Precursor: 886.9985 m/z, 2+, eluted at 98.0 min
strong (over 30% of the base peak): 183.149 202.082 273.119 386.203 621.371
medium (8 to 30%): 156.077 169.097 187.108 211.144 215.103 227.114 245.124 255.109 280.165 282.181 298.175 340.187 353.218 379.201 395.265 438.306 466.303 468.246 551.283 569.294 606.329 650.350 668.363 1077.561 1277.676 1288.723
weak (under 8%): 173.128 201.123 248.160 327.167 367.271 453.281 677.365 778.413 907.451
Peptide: NSALVPLEQTVPALLAH
Confidence: 99%
Modifications: none | Chemical formula: C80H133N21O24 | Precursor error: -0.4 ppm | Intensity explained: 75% | Backbone bonds with an ion: 8 of 16 | From protein: Importin subunit beta-4 (KAP123, P40069) | Residues: 992-1008 | Protein's organism: Saccharomyces cerevisiae | Peptide ends: one end was not made by the enzyme | Stretches of unproven order: N1-S2, P6-V11, P12-A13
Fragment ions: 273.119 (b3+) | 202.082 (b2+) | 621.371 (y6+) | 183.149 (internal-PL-CO) | 386.203 (b4+) | 227.114 (y2+) | 211.144 (internal-PL) | 156.077 (y1+) | 282.181 (internal-PAL) | 468.246 (b5-NH3+) | 169.097 (internal-PA) | 340.187 (internal-PLE) | 245.124 (a3+) | 255.109 (b3-H2O+) | 466.303 (internal-PALLA) | 280.165 (internal-TVP-H2O) | 395.265 (internal-PALL) | 298.175 (internal-TVP) | 569.294 (internal-PLEQT) | 1288.723 (y12+) | 668.363 (internal-PLEQTV) | 201.123 (internal-TV) | 453.281 (y4+) | 173.128 (internal-TV-CO)

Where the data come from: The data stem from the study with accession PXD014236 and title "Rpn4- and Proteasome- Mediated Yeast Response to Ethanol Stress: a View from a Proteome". This sample is of Saccharomyces cerevisiae origin. Recorded for this sample: medium: YPD. The protease here was trypsin. Mass spectrometer used: Q Exactive HF.